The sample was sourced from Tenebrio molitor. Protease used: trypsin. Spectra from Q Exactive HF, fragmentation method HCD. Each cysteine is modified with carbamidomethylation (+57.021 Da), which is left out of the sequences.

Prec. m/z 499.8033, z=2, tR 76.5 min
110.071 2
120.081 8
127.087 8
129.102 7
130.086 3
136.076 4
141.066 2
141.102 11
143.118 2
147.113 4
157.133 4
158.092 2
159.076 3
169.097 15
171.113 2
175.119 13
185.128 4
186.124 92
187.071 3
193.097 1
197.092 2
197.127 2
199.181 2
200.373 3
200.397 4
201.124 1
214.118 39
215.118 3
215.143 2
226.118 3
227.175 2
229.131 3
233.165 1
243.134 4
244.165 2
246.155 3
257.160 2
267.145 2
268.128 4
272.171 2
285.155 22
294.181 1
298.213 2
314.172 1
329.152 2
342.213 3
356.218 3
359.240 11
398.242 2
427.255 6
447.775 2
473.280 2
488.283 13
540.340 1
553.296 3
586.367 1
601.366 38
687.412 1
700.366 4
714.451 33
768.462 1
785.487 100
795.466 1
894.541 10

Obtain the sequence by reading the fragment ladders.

At charge 2+, a precursor m/z of 499.8033 gives a neutral mass of 997.592 Da.

y-ion series, C-terminus onward, starting at 19.018 (water plus a proton):
y1 175.119: +156.101 = R
y2 246.155: +71.036 = A
y3 359.240: +113.085 = L/I
y4 488.283: +129.043 = E
y5 601.366: +113.083 = L/I
y6 714.451: +113.085 = L/I
y7 785.487: +71.036 = A
Step from the final y ion to the whole peptide (MH+): 213.11 = possibly G + R, or N + V (order not shown)

Start at 1.007 (a proton) and follow the b series from the N-terminus:
b2 214.118: +213.111 = possibly G + R, or N + V (order not shown)
b3 285.155: +71.037 = A
b4 398.242: +113.087 = L/I

The steps fix {213.111}ALLELAR, where a mass stands for residues that they leave open. Mass does not tell L from I, so L stands for either.

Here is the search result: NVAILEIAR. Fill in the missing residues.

- NV: calculated 213.111, observed 213.111
Calculated mass 997.592 Da; observed 997.592 Da.

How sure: confident
Peak labels: 175.119 -> y1; 246.155 -> y2; 359.240 -> y3; 488.283 -> y4; 601.366 -> y5; 714.451 -> y6; 785.487 -> y7; 214.118 -> b2; 285.155 -> b3; 398.242 -> b4; 158.092 -> y1-17; 229.131 -> y2-17; 342.213 -> y3-17; 768.462 -> y7-17; 197.092 -> b2-17; 267.145 -> b3-18; 268.128 -> b3-17; 186.124 -> a2; 257.160 -> a3; 143.118 -> int. VA-28; 157.133 -> int. AI-28; 171.113 -> int. VA; 185.128 -> int. AI; 199.181 -> int. IL-28; 227.175 -> int. IL; 243.134 -> int. LE; 298.213 -> int. AIL; 314.172 -> int. EIA; 356.218 -> int. ILE; 427.255 -> int. AILE